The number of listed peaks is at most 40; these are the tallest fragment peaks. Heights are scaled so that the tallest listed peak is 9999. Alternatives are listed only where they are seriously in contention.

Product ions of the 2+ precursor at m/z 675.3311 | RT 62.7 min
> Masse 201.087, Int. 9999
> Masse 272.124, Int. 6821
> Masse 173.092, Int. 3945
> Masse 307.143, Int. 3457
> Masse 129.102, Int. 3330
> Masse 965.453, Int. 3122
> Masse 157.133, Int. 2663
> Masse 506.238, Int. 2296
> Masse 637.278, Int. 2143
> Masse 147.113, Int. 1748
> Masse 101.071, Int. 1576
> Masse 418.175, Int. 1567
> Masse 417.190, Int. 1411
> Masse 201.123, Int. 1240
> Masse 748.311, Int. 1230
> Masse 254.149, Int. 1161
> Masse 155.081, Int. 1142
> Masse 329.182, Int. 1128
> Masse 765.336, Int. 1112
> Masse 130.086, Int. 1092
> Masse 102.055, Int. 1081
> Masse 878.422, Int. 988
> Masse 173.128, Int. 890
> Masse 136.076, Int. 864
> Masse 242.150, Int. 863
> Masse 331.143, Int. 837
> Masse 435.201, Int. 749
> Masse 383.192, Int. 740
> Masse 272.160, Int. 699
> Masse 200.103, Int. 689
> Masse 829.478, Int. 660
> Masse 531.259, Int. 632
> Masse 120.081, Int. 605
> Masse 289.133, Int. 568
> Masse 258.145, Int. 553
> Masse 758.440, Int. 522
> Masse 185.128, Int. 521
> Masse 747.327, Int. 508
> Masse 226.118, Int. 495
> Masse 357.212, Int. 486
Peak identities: 147.113 -> y1 +K | 307.143 -> y2 +C(cam) | 435.201 -> y3 +Q | 506.238 -> y4 +A | 637.278 -> y5 +M | 765.336 -> y6 +Q | 878.422 -> y7 +L | 965.453 -> y8 +S | 201.087 -> b2 +AE | 272.124 -> b3 +A | 129.102 -> y1-18 | 130.086 -> y1-17 | 289.133 -> y2-18 | 417.190 -> y3-18 | 418.175 -> y3-17 | 748.311 -> y6-17 | 531.259 -> y9-17^2 | 173.092 -> a2 | 157.133 -> internal-AI-28 | 173.128 -> internal-IS-28 | 185.128 -> internal-AI | 200.103 -> internal-AQ | 201.123 -> internal-IS | 242.150 -> internal-LQ | 254.149 -> internal-AIS-18 | 272.160 -> internal-AIS | 329.182 -> internal-SLQ | 331.143 -> internal-QMA | 101.071 -> immonium Q | 102.055 -> immonium E
Best match: AEAISLQMAQC(cam)K
ID confidence: almost certain, 99%
Elemental formula: C55H96N16O19S2
Calculated monoisotopic mass: 1348.6479 Da
Backbone bonds with an ion: 10 of 11
Organism: Mus musculus
Observed mass: 1348.648 Da
Order taken from the database: A1-E2

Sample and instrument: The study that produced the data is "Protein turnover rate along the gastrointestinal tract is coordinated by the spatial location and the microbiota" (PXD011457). Sampled organism(s): Mus musculus. Recorded for this sample: fraction: SAX fraction pH 11. The digestion used trypsin. Fragmented using HCD.